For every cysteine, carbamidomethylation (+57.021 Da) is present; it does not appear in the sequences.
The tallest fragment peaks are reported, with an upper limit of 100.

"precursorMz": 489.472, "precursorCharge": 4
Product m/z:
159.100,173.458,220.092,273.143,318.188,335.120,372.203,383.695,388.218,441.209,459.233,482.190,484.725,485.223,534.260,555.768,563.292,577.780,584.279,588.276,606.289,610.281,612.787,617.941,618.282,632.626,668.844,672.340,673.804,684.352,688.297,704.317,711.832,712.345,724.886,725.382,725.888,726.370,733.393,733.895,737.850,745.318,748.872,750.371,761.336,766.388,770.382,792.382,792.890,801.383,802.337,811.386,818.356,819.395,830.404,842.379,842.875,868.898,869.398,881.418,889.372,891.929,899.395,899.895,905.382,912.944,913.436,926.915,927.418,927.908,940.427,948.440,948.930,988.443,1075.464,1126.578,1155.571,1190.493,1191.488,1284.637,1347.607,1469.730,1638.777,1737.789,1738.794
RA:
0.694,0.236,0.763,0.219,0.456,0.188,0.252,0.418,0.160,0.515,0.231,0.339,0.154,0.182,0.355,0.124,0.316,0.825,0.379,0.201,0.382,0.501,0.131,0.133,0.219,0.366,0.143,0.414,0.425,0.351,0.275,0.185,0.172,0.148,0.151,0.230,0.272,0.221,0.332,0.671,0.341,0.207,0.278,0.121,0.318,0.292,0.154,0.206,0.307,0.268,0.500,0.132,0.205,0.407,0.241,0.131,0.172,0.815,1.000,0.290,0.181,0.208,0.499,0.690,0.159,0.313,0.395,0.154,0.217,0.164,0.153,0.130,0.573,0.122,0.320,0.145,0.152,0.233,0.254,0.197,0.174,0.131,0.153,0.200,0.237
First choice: SDDFKRDSVSGGGPCTNR (confidence 99%)
Mods: only the fixed ones
Chemical formula: C77H123N27O31S
Theoretical neutral mass: 1953.8599 Da
Share of listed intensity explained: 56%
Cleavages seen: 15 of 17
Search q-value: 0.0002
From protein: Glutamate receptor ionotropic, NMDA 2B (Grin2b, Q01097)
Species: Mus musculus
Order not fixed by the main ion series: G13-P14, C15-T16
Identified fragments: 159.100 = z1, 220.092 = c2, 273.143 = z2, 335.120 = c3, 383.695 = c6^2, 441.209 = c7^2, 482.190 = c4, 484.725 = c8^2, 485.223 = c8^2+i, 534.260 = c9^2, 577.780 = c10^2, 606.289 = c11^2, 610.281 = c5, 617.941 = z17^3, 673.804 = z13^2, 688.297 = z6, 704.317 = y6, 711.832 = c14^2, 737.850 = z14^2, 745.318 = z7, 761.336 = y7, 766.388 = c6, 802.337 = z8, 811.386 = z15^2, 818.356 = y8, 842.379 = c16^2, 842.875 = c16^2+i, 868.898 = z16^2, 869.398 = z16^2+i, 881.418 = c7, 889.372 = z9, 899.395 = c17^2, 899.895 = c17^2+i, 988.443 = z10, 1075.464 = z11, 1190.493 = z12, 1191.488 = z12+i, 1347.607 = z13+H, 1737.789 = z16+H, 1738.794 = z16+H+i

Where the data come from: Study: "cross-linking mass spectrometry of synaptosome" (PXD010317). Sample source (organism): Mus musculus. The peptides result from digestion with trypsin. The peptide ions were fragmented by ETD; the mass spectrometer was LTQ Orbitrap Elite.